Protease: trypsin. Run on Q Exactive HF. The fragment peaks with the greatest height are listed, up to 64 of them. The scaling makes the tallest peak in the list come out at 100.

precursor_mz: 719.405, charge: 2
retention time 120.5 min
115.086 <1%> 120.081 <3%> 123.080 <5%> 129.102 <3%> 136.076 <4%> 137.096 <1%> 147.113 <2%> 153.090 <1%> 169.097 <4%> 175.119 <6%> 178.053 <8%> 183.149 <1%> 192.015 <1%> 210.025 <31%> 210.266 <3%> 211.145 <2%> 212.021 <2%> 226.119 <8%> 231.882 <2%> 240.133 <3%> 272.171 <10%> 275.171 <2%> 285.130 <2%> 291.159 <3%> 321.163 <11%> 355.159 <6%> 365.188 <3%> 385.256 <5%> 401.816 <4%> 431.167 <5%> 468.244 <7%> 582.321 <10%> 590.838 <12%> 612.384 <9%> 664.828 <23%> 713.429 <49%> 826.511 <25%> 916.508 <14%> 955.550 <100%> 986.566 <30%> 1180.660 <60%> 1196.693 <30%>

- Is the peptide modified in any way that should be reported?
  No reportable modification.

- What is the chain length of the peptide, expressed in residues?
  It has 13 residues.

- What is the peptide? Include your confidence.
  VSAPQELTNLLPR, 0.99

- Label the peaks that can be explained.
  169.10 b2-18 | 175.12 y1 | 183.15 int LP-28 | 211.15 int LP | 226.12 int PQ | 240.13 b3-18 | 272.17 y2 | 355.16 int PQE | 385.26 y3 | 468.24 int PQEL | 582.32 y10-17^2+ | 590.84 y10^2+ | 612.38 y5 | 713.43 y6 | 826.51 y7 | 955.55 y8 | 1180.66 y10

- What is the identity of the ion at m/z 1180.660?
  The signal at m/z 1180.660 corresponds to y10, namely the last 10 residues (PQELTNLLPR), charge 1+.

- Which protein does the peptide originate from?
  Peroxin-3 (CHLRE_14g618450v5, A0A2K3CXS4), residues 96 to 108.